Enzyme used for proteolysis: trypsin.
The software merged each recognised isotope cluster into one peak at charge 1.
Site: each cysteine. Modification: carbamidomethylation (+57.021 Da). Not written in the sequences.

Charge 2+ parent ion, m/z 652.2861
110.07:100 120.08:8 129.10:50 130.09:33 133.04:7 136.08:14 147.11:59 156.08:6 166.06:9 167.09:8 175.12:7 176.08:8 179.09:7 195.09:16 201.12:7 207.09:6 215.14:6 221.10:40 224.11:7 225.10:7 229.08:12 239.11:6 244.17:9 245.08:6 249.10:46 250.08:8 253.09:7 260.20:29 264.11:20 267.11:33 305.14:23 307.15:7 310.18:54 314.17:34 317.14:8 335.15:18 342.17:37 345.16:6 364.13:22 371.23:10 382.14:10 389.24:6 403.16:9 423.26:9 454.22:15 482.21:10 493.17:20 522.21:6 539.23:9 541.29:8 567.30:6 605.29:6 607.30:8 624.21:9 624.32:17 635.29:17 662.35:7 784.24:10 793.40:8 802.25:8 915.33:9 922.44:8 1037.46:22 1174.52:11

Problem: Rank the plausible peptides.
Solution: EHDEMCLELK
Chance of being right: 99%

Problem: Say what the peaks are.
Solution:
| m/z | ion |
|---|---|
| 147.11 | y1 +K |
| 260.20 | y2 +L |
| 389.24 | y3 +E |
| 662.35 | y5 +CL |
| 793.40 | y6 +M |
| 922.44 | y7 +E |
| 1037.46 | y8 +D |
| 1174.52 | y9 +H |
| 267.11 | b2 +EH |
| 382.14 | b3 +D |
| 802.25 | b6 +EMC |
| 915.33 | b7 +L |
| 129.10 | y1-18 |
| 130.09 | y1-17 |
| 371.23 | y3-18 |
| 249.10 | b2-18 |
| 364.13 | b3-18 |
| 493.17 | b4-18 |
| 624.21 | b5-18 |
| 784.24 | b6-18 |
| 239.11 | a2 |
| 225.10 | int. HD-28 |
| 245.08 | int. DE |
| 253.09 | int. HD |
| 403.16 | int. CLE |
| 110.07 | imm. H |
| 133.04 | imm. C(cam) |

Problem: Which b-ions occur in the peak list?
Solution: b2, b3, b6 and b7.

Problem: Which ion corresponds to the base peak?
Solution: m/z 110.07: imm. H, the immonium ion of histidine.